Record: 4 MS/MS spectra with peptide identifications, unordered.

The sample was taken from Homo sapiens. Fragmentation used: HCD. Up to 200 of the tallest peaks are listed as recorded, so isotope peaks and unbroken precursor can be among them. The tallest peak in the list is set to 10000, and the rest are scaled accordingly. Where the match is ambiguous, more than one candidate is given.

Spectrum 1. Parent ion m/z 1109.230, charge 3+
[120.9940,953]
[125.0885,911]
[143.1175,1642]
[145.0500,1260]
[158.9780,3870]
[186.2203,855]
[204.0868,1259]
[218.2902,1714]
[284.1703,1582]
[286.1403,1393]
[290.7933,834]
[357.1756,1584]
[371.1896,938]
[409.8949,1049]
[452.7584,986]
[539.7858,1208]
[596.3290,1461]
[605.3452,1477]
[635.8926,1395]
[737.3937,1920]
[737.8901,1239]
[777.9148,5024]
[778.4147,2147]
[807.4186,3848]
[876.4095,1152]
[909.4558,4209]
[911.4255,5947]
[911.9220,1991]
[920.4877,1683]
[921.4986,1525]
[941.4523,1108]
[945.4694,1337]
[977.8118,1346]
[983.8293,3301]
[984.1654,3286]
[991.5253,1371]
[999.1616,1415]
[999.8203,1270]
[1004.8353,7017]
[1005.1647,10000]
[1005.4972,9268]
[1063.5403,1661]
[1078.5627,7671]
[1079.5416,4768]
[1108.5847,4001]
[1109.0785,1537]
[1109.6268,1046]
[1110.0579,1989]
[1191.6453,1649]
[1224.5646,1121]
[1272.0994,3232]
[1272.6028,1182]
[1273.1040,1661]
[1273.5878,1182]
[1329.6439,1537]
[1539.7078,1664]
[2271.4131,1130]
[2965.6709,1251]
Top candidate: GKKVADALTNAVAHVDDM(ox)PNALSALSDLHAHK - strong, 90%
Calculated monoisotopic mass: 3324.6885 Da | Intensity explained: 50% | Bond coverage: 11 of 31 | Protein's organism: Homo sapiens
Annotated peaks:
y2	284.17
y5	605.35
y7	807.42
y8	920.49
y9	991.53
y10	1078.56
y10++	539.79
y11	1191.65
y11++	596.33
y14++	737.39
y20++	1079.54
y24++	1272.10
y29+++	1004.84
internal-VAD	286.14
internal-VADA	357.18
internal-ADAL	371.19
y14++ 13C	737.89
y8 13C	921.50
y29+++ 13C	1005.16
y29+++ 13C2	1005.50
y24++ 13C	1272.60
y24++ 13C2	1273.10

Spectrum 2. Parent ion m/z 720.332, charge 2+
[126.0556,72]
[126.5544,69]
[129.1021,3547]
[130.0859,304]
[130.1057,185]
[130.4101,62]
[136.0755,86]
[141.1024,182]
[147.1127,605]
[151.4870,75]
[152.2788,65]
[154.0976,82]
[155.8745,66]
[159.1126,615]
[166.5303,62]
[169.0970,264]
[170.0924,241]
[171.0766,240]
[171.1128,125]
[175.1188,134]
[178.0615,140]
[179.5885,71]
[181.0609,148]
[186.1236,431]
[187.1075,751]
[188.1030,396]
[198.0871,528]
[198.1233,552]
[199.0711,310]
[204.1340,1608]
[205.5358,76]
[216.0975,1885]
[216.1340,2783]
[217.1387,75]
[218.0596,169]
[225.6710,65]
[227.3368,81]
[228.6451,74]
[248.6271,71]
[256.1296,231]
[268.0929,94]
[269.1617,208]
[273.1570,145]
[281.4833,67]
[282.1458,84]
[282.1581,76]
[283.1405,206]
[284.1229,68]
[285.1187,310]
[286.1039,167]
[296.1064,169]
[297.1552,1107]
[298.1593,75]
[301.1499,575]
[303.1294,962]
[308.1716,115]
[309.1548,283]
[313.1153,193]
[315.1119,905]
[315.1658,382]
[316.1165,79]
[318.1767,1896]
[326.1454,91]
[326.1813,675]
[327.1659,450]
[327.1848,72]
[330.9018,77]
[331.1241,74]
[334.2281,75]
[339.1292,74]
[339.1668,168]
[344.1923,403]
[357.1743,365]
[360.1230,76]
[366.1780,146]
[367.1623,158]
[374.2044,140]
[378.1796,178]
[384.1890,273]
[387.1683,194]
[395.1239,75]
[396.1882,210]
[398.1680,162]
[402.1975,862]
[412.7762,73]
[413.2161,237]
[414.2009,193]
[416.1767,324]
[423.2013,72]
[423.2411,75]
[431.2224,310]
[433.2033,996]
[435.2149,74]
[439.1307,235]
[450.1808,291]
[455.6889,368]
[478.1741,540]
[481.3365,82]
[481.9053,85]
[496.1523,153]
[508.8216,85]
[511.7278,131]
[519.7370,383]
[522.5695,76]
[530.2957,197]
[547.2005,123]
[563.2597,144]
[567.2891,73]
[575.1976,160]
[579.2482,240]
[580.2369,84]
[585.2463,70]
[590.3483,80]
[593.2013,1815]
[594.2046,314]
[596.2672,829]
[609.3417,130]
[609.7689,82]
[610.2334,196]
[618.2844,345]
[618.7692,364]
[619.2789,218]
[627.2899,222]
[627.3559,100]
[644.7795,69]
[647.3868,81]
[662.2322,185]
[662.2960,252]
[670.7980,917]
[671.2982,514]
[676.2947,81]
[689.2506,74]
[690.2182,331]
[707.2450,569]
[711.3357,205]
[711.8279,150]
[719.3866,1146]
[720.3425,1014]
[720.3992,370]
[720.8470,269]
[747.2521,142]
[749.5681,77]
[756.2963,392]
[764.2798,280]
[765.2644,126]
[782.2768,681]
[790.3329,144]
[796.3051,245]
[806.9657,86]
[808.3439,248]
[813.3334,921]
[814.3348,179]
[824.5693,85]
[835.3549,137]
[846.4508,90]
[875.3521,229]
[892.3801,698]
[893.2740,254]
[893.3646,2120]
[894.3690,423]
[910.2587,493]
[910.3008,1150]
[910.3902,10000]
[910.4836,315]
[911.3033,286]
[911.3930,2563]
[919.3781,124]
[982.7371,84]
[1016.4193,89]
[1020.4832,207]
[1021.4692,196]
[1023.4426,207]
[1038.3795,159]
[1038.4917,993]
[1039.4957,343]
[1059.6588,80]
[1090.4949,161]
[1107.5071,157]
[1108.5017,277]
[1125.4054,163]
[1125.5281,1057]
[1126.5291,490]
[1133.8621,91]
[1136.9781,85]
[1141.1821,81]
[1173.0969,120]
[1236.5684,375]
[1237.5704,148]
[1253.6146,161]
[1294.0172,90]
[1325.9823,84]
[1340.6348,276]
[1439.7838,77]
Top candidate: VSQSKPGC(cam)YDNGK - very strong, 99%
Calculated monoisotopic mass: 1438.6511 Da | Intensity explained: 43% | Bond coverage: 11 of 12 | Protein's organism: Homo sapiens
Annotated peaks:
y1	147.11
y2	204.13
y3	318.18
y4	433.20
y5	596.27
y6	756.30
y8++	455.69
y9++	519.74
y12++	670.80
b2	187.11
b3	315.17
b4	402.20
b5	530.30
b11++	618.77
y1-H2O	129.10
y1-NH3	130.09
y2-H2O	186.12
y3-NH3	301.15
y4-NH3	416.18
b2-H2O	169.10
b3-H2O	297.16
b4-H2O	384.19
b11-H2O++	609.77
a2	159.11
a4	374.20
internal-SQ-CO	188.10
internal-SQ-H2O	198.09
internal-SK-H2O	198.12
internal-SQ	216.10
internal-SK	216.13
internal-GC(cam)	218.06
internal-SQS-H2O	285.12
internal-SQS	303.13
internal-PGC(cam)	315.11
internal-QSK-H2O	326.18
internal-QSK	344.19
internal-SQSK	431.22
internal-C(cam)YD	439.13
internal-PGC(cam)Y	478.17
internal-GC(cam)YD	496.15
internal-PGC(cam)YD	593.20
internal-PGC(cam)YDN	707.25
imm Y	136.08
y1-H2O 13C	130.11
internal-SK 13C	217.14
b3-H2O 13C	298.16
internal-PGC(cam) 13C	316.12
internal-QSK-H2O 13C	327.18
internal-PGC(cam)YD 13C	594.20
y12++ 13C	671.30

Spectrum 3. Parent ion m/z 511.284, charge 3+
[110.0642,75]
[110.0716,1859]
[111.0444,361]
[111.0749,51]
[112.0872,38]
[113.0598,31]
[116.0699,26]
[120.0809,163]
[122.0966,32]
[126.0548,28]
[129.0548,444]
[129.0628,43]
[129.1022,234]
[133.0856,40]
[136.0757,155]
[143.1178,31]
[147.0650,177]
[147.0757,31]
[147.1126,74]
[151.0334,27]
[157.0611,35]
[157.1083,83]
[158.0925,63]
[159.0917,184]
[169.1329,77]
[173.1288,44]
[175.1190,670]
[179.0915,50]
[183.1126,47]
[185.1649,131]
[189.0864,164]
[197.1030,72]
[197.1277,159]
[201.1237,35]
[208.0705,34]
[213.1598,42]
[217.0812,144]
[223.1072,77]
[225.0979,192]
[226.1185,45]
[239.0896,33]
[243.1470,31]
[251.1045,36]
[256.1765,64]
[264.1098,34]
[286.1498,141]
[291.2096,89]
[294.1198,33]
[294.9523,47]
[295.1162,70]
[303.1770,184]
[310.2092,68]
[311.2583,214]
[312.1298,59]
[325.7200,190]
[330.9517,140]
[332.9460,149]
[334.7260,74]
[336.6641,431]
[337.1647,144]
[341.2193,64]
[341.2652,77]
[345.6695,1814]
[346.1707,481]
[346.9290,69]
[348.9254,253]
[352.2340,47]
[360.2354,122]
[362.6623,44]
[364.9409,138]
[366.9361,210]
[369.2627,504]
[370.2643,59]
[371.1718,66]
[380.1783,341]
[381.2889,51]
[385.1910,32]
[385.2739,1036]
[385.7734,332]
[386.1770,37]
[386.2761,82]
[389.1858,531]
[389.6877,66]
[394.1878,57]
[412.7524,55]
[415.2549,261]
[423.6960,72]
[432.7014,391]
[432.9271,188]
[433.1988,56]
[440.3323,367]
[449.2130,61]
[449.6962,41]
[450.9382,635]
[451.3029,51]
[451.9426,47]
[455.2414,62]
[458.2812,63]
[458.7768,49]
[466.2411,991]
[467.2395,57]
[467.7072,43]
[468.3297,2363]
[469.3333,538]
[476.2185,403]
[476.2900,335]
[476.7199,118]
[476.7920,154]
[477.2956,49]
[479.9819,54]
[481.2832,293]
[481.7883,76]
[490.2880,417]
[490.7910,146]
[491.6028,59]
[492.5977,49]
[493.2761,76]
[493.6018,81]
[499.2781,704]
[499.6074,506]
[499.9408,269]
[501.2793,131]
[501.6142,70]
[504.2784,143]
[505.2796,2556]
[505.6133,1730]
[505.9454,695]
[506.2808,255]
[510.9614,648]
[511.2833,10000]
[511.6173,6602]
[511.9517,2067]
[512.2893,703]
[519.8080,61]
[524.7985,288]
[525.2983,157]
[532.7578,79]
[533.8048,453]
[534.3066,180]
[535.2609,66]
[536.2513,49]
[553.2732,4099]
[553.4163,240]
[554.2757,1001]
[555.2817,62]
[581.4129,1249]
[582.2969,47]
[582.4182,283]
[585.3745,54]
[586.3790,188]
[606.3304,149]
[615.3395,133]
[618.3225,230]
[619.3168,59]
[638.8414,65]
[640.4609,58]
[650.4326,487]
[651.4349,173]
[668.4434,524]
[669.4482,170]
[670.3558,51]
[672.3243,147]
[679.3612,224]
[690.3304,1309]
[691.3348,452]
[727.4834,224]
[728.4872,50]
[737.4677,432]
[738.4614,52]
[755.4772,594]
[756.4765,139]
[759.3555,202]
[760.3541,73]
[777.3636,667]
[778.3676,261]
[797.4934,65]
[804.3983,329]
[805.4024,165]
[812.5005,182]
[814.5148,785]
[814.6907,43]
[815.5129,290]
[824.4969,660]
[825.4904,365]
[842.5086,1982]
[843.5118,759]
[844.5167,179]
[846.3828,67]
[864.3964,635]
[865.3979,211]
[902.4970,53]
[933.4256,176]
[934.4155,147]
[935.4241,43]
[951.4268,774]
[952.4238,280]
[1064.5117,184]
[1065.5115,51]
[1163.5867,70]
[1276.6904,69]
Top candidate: RVIVLSSSHSYQR - very strong, 99%
Calculated monoisotopic mass: 1530.8267 Da | Intensity explained: 83% | Bond coverage: 11 of 12 | Protein's organism: Homo sapiens
Annotated peaks:
y1	175.12
y2	303.18
y3	466.24
y4	553.27
y5	690.33
y5++	345.67
y6	777.36
y6++	389.19
y7	864.40
y7++	432.70
y8	951.43
y8++	476.22
y9	1064.51
y9++	532.76
y10	1163.59
y10++	582.30
y11++	638.84
b2	256.18
b3	369.26
b4	468.33
b5	581.41
b5++	291.21
b6	668.44
b6++	334.73
b7	755.48
b8	842.51
b9++	490.29
b10++	533.80
b11++	615.34
b12++	679.36
y1-H2O	157.11
y1-NH3	158.09
y2-NH3	286.15
y3-NH3	449.21
y4-H2O	535.26
y4-NH3	536.25
y5-H2O	672.32
y5-H2O++	336.66
y6-H2O	759.36
y6-H2O++	380.18
y7-H2O	846.38
y7-H2O++	423.70
y8-H2O	933.43
y8-NH3++	467.71
b2-NH3++	120.08
b3-NH3	352.23
b4-NH3	451.30
b6-H2O	650.43
b6-H2O++	325.72
b7-H2O	737.47
b8-H2O	824.50
b8-NH3	825.49
b8-H2O++	412.75
b9-H2O++	481.28
b10-H2O++	524.80
b11-H2O++	606.33
b12-H2O++	670.36
a3	341.27
a4	440.33
a5	553.42
a7	727.48
a8	814.51
precursor-H2O+++	505.28
precursor+++	511.28
internal-LS-CO	173.13
internal-LS-H2O	183.11
internal-VI-CO	185.16
internal-SH-CO	197.10
internal-LS	201.12
internal-VI	213.16
internal-SY-CO	223.11
internal-SH	225.10
internal-SY	251.10
internal-SSH-H2O	294.12
internal-SSH	312.13
imm H	110.07
imm R-NH3	112.09
imm Y	136.08
imm H 13C	111.07
y5-H2O++ 13C	337.16
y5++ 13C	346.17
b3 13C	370.26
y6++ 13C	389.69
y7++ 13C	433.20
b4 13C	469.33
y8++ 13C	476.72
b9-H2O++ 13C	481.79
b9++ 13C	490.79
precursor-H2O+++ 13C	505.61
precursor-H2O+++ 13C2	505.95
precursor-H2O+++ 13C3	506.28
precursor+++ 13C	511.62
precursor+++ 13C2	511.95
precursor+++ 13C3	512.29
b10-H2O++ 13C	525.30
b10++ 13C	534.31
y4 13C	554.28
y4 13C2	555.28
b5 13C	582.42
b6-H2O 13C	651.43
b6 13C	669.45
y5 13C	691.33
a7 13C	728.49
b7 13C	756.48
y6-H2O 13C	760.35
y6 13C	778.37
a8 13C	815.51
b8 13C	843.51
b8 13C2	844.52
y7 13C	865.40
y8 13C	952.42
y9 13C	1065.51

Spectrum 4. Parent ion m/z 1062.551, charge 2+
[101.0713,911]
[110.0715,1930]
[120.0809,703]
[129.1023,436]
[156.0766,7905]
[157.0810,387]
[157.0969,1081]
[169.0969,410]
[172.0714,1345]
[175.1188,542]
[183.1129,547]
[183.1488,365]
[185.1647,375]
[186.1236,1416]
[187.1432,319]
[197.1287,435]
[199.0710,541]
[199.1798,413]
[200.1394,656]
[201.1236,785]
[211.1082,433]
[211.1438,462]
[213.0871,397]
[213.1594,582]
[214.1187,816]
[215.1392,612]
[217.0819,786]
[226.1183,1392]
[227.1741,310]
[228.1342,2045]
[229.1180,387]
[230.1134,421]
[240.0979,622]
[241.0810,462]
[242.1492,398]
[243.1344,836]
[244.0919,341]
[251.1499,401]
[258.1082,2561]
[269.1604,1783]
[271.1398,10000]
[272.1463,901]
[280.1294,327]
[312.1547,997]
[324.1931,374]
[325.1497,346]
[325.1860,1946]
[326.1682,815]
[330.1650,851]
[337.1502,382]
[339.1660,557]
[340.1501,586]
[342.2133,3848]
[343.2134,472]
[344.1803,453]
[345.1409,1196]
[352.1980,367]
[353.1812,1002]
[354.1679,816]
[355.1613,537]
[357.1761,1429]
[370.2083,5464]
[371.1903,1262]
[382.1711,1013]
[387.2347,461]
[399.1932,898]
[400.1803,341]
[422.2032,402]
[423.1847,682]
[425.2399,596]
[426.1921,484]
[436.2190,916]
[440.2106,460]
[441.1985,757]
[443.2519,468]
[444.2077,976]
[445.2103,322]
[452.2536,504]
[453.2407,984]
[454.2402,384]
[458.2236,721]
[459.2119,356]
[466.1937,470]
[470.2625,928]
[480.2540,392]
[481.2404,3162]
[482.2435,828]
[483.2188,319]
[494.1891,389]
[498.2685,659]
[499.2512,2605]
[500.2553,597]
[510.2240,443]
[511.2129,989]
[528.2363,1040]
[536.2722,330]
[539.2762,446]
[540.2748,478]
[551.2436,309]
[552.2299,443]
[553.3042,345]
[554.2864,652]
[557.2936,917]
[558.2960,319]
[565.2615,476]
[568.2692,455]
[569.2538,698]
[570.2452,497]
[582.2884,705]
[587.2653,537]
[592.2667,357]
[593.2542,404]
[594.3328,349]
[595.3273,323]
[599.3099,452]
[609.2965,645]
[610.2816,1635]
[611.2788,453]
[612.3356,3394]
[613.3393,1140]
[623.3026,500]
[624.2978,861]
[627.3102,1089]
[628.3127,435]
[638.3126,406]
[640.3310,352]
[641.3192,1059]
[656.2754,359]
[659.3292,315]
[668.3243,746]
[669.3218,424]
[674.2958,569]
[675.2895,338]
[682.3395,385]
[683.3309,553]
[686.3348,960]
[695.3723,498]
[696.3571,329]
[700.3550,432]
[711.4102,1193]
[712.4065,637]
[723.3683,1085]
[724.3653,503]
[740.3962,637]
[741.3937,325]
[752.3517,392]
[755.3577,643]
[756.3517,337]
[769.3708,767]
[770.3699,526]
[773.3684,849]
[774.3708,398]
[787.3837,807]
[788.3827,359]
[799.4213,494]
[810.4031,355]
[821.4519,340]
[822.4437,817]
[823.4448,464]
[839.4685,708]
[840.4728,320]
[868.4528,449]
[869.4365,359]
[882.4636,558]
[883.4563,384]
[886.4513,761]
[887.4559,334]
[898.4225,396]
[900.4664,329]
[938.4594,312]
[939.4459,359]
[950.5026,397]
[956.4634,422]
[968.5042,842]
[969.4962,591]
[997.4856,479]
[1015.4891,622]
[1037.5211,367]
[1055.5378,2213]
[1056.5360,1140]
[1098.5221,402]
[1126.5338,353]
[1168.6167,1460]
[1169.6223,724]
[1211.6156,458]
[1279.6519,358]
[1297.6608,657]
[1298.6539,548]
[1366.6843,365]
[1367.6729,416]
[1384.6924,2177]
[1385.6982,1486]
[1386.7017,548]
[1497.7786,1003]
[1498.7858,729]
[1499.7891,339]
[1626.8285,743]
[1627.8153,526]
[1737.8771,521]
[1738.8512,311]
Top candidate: VGNVQELSELSEQVLETLH - very strong, 99%
Calculated monoisotopic mass: 2123.0746 Da | Intensity explained: 64% | Bond coverage: 16 of 18 | Protein's organism: Homo sapiens
Annotated peaks:
y1	156.08
y2	269.16
y4	499.25
y5	612.34
y6	711.41
y7	839.47
y8	968.50
y9	1055.54
y10	1168.62
y11	1297.66
y12	1384.69
y13	1497.78
y14	1626.83
b2	157.10
b3	271.14
b4	370.21
b5	498.27
b6	627.31
b7	740.40
b9	956.46
y2-H2O	251.15
y7-H2O	821.45
y8-H2O	950.50
y9-H2O	1037.52
y11-H2O	1279.65
y11-H2O++	640.33
y12-H2O	1366.68
y12-NH3	1367.67
y15-NH3++	869.44
b4-H2O	352.20
b4-NH3	353.18
b5-H2O	480.25
b5-NH3	481.24
b6-H2O	609.30
b6-NH3	610.28
b7-NH3	723.37
b8-NH3	810.40
b9-H2O	938.46
b9-NH3	939.45
a2	129.10
a4	342.21
a6	599.31
internal-GN	172.07
internal-LS-H2O	183.11
internal-VL-CO	185.16
internal-NV-CO	186.12
internal-TL-CO	187.14
internal-TL-H2O	197.13
internal-SE-H2O	199.07
internal-VQ-CO	200.14
internal-LS	201.12
internal-VL	213.16
internal-NV	214.12
internal-TL	215.14
internal-SE	217.08
internal-VQ	228.13
internal-QE-CO	230.11
internal-QE-H2O	240.10
internal-EL	243.13
internal-QE	258.11
internal-ELS-H2O	312.15
internal-LET-H2O	326.17
internal-ELS	330.17
internal-VQE-H2O	339.17
internal-LET	344.18
internal-SEQ	345.14
internal-VQE	357.18
internal-QEL	371.19
internal-LSEL	443.25
internal-SEQV	444.21
internal-QELS	458.22
internal-ELSE	459.21
internal-VQEL	470.26
imm Q	101.07
imm H	110.07
y1 13C	157.08
b3 13C	272.15
a4 13C	343.21
internal-SEQV 13C	445.21
b5-NH3 13C	482.24
y4 13C	500.26
y5 13C	613.34
b6 13C	628.31
b7-NH3 13C	724.37
b7 13C	741.39
y7 13C	840.47
y9 13C	1056.54
y10 13C	1169.62
y11 13C	1298.65
y12 13C	1385.70
y12 13C2	1386.70
y13 13C	1498.79
y13 13C2	1499.79